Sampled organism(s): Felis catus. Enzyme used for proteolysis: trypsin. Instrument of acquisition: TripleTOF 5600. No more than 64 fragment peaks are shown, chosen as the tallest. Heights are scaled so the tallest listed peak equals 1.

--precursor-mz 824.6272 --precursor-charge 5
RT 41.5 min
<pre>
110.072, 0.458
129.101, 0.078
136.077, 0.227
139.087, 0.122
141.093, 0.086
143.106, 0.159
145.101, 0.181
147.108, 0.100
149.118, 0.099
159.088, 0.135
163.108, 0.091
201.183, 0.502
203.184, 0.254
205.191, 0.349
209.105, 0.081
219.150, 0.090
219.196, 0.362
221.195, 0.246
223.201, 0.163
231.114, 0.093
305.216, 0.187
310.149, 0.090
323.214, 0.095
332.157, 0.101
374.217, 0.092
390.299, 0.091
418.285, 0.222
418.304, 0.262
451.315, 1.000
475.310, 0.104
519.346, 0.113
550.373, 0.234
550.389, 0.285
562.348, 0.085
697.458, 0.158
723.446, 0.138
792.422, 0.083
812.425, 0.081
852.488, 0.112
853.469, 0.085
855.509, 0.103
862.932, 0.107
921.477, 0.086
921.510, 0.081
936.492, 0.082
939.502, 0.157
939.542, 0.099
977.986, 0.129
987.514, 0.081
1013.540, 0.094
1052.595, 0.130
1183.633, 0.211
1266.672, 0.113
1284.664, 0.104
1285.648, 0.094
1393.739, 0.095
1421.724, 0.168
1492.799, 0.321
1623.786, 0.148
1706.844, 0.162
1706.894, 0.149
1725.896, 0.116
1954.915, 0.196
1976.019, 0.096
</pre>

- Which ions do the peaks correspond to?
  * 110.072 = immonium H
* 209.105 = int HA
* 305.216 = intact tag
* 310.149 = int THA
* 390.299 = a1
* 418.304 = b1
* 451.315 = y1
* 519.346 = b2
* 550.389 = y2
* 562.348 = int EK(+304.21)
* 697.458 = y3
* 723.446 = b4
* 812.425 = b12++
* 852.488 = b5
* 855.509 = y5
* 862.932 = b13++
* 921.510 = b6-H2O
* 936.492 = y11-H2O++
* 939.502 = b6
* 977.986 = b15-H2O++
* 1052.595 = b7
* 1183.633 = b8
* 1266.672 = b9-H2O
* 1284.664 = b9
* 1421.724 = b10
* 1492.799 = b11
* 1623.786 = b12
* 1706.844 = b13-H2O

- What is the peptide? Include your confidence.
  {"(+304.21)-LTFGESLMTHAMTFTAVSEK(+304.21)DDQDGTFVK(+304.21)": "99%"}

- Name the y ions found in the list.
  y1, y2, y3 and y5.